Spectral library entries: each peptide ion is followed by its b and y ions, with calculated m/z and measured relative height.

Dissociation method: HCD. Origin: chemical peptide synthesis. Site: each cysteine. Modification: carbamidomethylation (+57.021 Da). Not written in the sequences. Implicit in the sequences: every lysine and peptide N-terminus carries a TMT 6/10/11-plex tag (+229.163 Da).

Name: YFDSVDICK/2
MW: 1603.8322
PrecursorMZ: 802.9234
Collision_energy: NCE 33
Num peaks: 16
376.2757 29 y1+
393.2336 48 b1+
536.3064 42 y2+
540.3019 19 b2+
649.3904 73 y3+
655.3289 100 b3+
742.3609 21 b4+
764.4174 33 y4+
841.4293 19 b5+
863.4858 10 y5+
950.5178 69 y6+
956.4563 85 b6+
1065.5448 23 y7+
1069.5403 21 b7+
1212.6132 35 y8+
1229.5710 8 b8+

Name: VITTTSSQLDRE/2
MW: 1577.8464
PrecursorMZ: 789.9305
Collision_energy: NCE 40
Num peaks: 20
148.0604 5 y1+
304.1616 91 y2+
329.2386 100 b1+
419.1885 12 y3+
442.3227 37 b2+
532.2725 5 y4+
543.3704 18 b3+
644.4180 12 b4+
660.3311 3 y5+
745.4657 10 b5+
747.3632 6 y6+
832.4977 9 b6+
834.3952 8 y7+
919.5298 7 b7+
935.4429 5 y8+
1036.4906 8 y9+
1047.5884 6 b8+
1137.5382 14 y10+
1250.6223 15 y11+
1275.6993 4 b10+

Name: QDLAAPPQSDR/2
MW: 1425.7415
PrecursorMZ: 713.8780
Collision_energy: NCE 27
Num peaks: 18
175.1190 86 y1+
290.1459 2 y2+
358.2288 37 b1+
377.1779 3 y3+
473.2557 96 b2+
505.2365 2 y4+
586.3398 25 b3+
602.2892 4 y5+
657.3769 37 b4+
699.3420 70 y6+
728.4140 100 b5+
770.3792 20 y7+
825.4668 3 b6+
841.4163 17 y8+
954.5003 39 y9+
1050.5781 3 b8+
1069.5272 13 y10+
1252.6371 17 b10+

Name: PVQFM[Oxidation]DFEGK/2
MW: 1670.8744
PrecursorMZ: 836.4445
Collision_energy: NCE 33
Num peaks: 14
327.2230 6 b1+
376.2757 38 y1+
426.2914 75 b2+
433.2972 72 y2+
554.3500 66 b3+
562.3398 22 y3+
701.4184 28 b4+
709.4082 100 y4+
824.4351 28 y5+
848.4538 6 b5+
963.4807 16 b6+
971.4705 6 y6+
1118.5389 6 y7+
1239.5917 6 b8+

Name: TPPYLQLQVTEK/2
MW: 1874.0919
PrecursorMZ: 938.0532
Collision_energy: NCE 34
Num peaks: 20
331.2179 47 b1+
376.2757 15 y1+
428.2707 1 b2+
505.3183 6 y2+
606.3660 18 y3+
688.3867 5 b4+
705.4344 12 y4+
724.4215 4 y10++
772.9479 100 y11++
801.4708 4 b5+
833.4930 9 y5+
929.5294 10 b6+
946.5771 10 y6+
1042.6134 2 b7+
1074.6356 6 y7+
1170.6720 3 b8+
1187.7197 3 y8+
1350.7831 1 y9+
1447.8358 2 y10+
1544.8885 7 y11+

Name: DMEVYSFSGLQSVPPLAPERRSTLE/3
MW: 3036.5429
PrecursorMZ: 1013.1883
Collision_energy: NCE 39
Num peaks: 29
148.0604 5 y1+
261.1445 2 y2+
345.1971 65 b1+
381.2169 19 y6++
476.2376 22 b2+
494.2645 4 y8++
529.7831 3 y9++
605.2802 100 b3+
634.8515 11 y11++
683.3779 42 y12++
704.3486 87 b4+
732.9121 3 y13++
761.4265 16 y6+
776.4281 2 y14++
867.4120 53 b5+
925.5101 3 y17++
954.4440 43 b6+
987.5218 3 y8+
1042.5604 5 y19++
1058.5588 2 y9+
1086.0764 3 y20++
1101.5125 10 b7+
1188.5444 11 b8+
1245.5659 26 b9+
1268.6957 5 y11+
1347.1838 4 y24++
1358.6500 7 b10+
1365.7485 16 y12+
1486.7085 2 b11+

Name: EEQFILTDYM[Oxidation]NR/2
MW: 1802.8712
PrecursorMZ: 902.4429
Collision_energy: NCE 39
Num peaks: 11
175.1190 34 y1+
289.1619 18 y2+
359.2128 50 b1+
488.2554 58 b2+
599.2606 13 y4+
616.3140 79 b3+
763.3824 100 b4+
876.4664 63 b5+
989.5505 21 b6+
1090.5981 5 b7+
1205.6251 24 b8+

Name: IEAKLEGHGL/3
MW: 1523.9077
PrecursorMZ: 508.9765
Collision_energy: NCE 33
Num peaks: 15
132.1019 2 y1+
189.1234 6 y2+
326.1823 6 y3+
343.2543 1 b1+
383.2037 4 y4+
450.7996 11 b4++
472.2969 2 b2+
507.3416 11 b5++
512.2463 1 y5+
527.3163 1 y8++
571.8629 34 b6++
591.8376 2 y9++
600.3737 100 b7++
668.9031 10 b8++
697.4138 1 b9++

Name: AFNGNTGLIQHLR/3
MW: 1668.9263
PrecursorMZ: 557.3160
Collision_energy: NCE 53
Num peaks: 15
175.1190 47 y1+
213.1346 3 y3++
288.2030 20 y2+
301.2073 100 b1+
425.2619 15 y3+
448.2757 62 b2+
553.3205 17 y4+
562.3187 35 b3+
619.3401 28 b4+
666.4045 12 y5+
733.3831 12 b5+
779.4886 2 y6+
834.4307 2 b6+
836.5101 4 y7+
891.4522 3 b7+

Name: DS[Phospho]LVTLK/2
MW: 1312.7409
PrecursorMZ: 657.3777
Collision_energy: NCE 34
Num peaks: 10
345.1971 100 b1+
376.2757 89 y1+
489.3598 44 y2+
512.1955 28 b2+
590.4075 99 y3+
625.2796 3 b3+
689.4759 49 y4+
724.3480 22 b4+
802.5599 51 y5+
969.5583 9 y6+

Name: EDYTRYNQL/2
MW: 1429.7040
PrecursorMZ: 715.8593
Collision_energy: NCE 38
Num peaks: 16
132.1019 4 y1+
260.1605 8 y2+
359.2128 31 b1+
374.2034 4 y3+
447.7296 33 b5++
474.2397 100 b2+
529.2612 4 b6++
537.2667 2 y4+
586.2827 20 b7++
637.3031 47 b3+
650.3120 20 b8++
693.3679 12 y5+
738.3508 20 b4+
794.4155 6 y6+
957.4789 43 y7+
1072.5059 16 y8+

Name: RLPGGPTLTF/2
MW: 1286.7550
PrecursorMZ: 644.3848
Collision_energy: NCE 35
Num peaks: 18
166.0863 26 y1+
267.1339 47 y2+
355.7292 10 b5++
380.2180 1 y3+
386.2713 23 b1+
404.2556 18 b6++
454.7794 100 b7++
499.3554 11 b2+
511.3214 78 b8++
561.8453 59 b9++
578.3184 3 y5+
653.4296 6 b4+
710.4510 13 b5+
789.4141 7 y8+
902.4982 2 y9+
908.5515 24 b7+
1021.6356 12 b8+
1122.6832 3 b9+

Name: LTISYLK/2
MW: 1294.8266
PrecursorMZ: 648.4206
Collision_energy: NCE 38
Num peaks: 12
343.2543 100 b1+
376.2757 96 y1+
444.3019 93 b2+
489.3598 51 y2+
557.3860 46 b3+
644.4180 54 b4+
652.4232 37 y3+
739.4551 79 y4+
807.4814 30 b5+
852.5392 29 y5+
920.5654 23 b6+
953.5869 55 y6+

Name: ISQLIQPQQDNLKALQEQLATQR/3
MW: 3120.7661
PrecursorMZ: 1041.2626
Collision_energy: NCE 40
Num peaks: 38
175.1190 24 y1+
303.1775 8 y2+
343.2543 42 b1+
404.2252 9 y3+
430.2863 27 b2+
475.2623 13 y4+
558.3448 88 b3+
588.3464 9 y5+
671.4290 100 b4+
716.4050 22 y6+
757.9462 6 y11++
784.5130 59 b5+
814.4883 6 y12++
845.4476 11 y7+
871.5098 18 y13++
912.5716 51 b6+
929.0232 2 y14++
973.5061 15 y8+
983.0803 4 b13++
993.0525 3 y15++
1009.6243 1 b7+
1018.5989 4 b14++
1057.0818 2 y16++
1075.1409 3 b15++
1086.5902 19 y9+
1105.6082 20 y17++
1137.6830 4 b8+
1157.6273 29 y10+
1267.7208 2 b18++
1359.7814 2 b20++
1380.7684 4 b10+
1494.8114 5 b11+
1514.8853 13 y11+
1607.8954 2 b12+
1627.9692 4 y12+
1742.0122 10 y13+
1857.0392 4 y14+
1985.0978 3 y15+